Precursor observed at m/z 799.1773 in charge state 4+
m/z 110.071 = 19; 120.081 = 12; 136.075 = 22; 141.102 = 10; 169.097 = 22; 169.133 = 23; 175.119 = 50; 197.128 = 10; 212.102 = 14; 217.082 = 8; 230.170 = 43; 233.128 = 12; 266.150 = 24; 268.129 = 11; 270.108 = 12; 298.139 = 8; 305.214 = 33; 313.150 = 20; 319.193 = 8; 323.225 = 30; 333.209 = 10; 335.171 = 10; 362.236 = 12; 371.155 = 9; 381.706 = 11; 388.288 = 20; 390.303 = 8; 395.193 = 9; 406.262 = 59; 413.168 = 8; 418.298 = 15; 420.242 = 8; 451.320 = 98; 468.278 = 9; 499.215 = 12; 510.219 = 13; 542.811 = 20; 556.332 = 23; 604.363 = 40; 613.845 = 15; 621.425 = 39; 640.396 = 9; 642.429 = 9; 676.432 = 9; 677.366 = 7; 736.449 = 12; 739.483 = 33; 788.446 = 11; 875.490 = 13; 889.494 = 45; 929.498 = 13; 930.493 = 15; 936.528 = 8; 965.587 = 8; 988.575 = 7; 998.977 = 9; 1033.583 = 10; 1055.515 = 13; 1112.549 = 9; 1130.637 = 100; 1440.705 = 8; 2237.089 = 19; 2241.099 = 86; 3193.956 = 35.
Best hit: (tmtpro)-TPTPSTPGDTQPNTPAPVPPAEDGIK(tmtpro) [fairly confident, 90%]
Mods: a TMTpro tag on the N-terminus and a TMTpro tag on K26
Formula: C128[13C]14H227N31[15N]4O47
Monoisotopic mass: 3192.6800 Da
Precursor mass error: +0.0 ppm
Intensity explained: 43%
Bonds covered: 10 of 25
Organism: Mus musculus
Residues whose order the peaks leave open: P2-T3, P4-S5, P7-V18, A21-E22, G24-I25
Peak identities: 266.15 is internal PAP, 270.11 is internal PGD, 298.14 is internal PAE, 305.21 is cleaved tag, 313.15 is internal PNT, 371.16 is internal TPGD, 395.19 is internal PPAE, 406.26 is b1, 413.17 is internal PAED, 451.32 is y1, 499.22 is internal PGDTQ, 510.22 is internal PPAED, 604.36 is b3, 621.43 is y3, 736.45 is y4, 788.45 is b5, 889.49 is b6, 936.53 is y6, 1033.58 is y7, 1130.64 is y8

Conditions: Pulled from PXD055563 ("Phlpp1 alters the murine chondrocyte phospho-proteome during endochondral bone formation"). The origin of the sample is Mus musculus. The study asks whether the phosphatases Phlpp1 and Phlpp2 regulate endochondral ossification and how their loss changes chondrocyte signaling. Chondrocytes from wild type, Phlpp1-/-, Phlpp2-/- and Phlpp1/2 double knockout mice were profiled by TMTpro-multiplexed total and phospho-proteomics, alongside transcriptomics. Recorded for this sample: material: chondrocytes; extract: total protein (unenriched); fraction: 07. Cleavage enzyme: trypsin. Acquired on Orbitrap Fusion Lumos.